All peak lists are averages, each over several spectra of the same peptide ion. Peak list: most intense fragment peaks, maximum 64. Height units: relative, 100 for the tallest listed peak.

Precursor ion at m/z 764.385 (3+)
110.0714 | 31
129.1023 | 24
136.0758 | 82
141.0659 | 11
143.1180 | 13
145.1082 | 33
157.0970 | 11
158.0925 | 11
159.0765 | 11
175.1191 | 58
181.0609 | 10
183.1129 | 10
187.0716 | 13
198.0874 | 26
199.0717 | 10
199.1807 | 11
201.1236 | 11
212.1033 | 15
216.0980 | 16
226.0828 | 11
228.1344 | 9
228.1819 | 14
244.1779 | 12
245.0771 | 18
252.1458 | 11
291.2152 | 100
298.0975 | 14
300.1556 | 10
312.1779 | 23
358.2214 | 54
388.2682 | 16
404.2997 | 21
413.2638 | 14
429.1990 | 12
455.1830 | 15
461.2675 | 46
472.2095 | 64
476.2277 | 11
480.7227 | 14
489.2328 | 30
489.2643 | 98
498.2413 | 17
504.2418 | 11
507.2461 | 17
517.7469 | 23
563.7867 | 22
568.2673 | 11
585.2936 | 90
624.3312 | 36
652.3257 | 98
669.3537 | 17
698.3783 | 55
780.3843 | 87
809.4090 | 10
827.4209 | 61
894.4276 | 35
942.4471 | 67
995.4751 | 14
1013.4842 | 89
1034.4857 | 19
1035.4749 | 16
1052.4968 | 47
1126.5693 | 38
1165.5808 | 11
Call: [iTRAQ4plex]-VNMYQNTGIIADEILC[Carbamidomethyl]HR (0.99)
Theoretical neutral mass: 2290.1320 Da
Share of listed intensity explained: 78%
Stretches of unproven order: none
Peak labels: 175.1191: y(1) | 312.1779: y(2) | 472.2095: y(3) | 585.2936: y(4) | 698.3783: y(5) | 827.4209: y(6) | 942.4471: y(7) | 1013.4842: y(8) | 507.2461: y(8)(2+) | 1126.5693: y(9) | 563.7867: y(9)(2+) | 244.1779: b(1) | 358.2214: b(2) | 489.2643: b(3) | 652.3257: b(4) | 780.3843: b(5) | 894.4276: b(6) | 995.4751: b(7) | 1052.4968: b(8) | 1165.5808: b(9) | 158.0925: y(1)-NH3 | 455.1830: y(3)-NH3 | 568.2673: y(4)-NH3 | 809.4090: y(6)-H2O | 498.2413: y(8)-H2O(2+) | 1034.4857: b(8)-H2O | 1035.4749: b(8)-NH3 | 461.2675: a(3) | 624.3312: a(4) | 141.0659: internal-TG-H2O | 159.0765: internal-TG | 187.0716: internal-AD | 198.0874: internal-NT-H2O | 216.0980: internal-NT | 245.0771: internal-DE | 298.0975: internal-C[Carbamidomethyl]H | 300.1556: internal-IAD | 429.1990: internal-IADE | 110.0714: immonium H | 136.0758: immonium Y | 145.1082: tag ion

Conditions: This sample is of Plasmodium falciparum origin. Fragmentation method: HCD.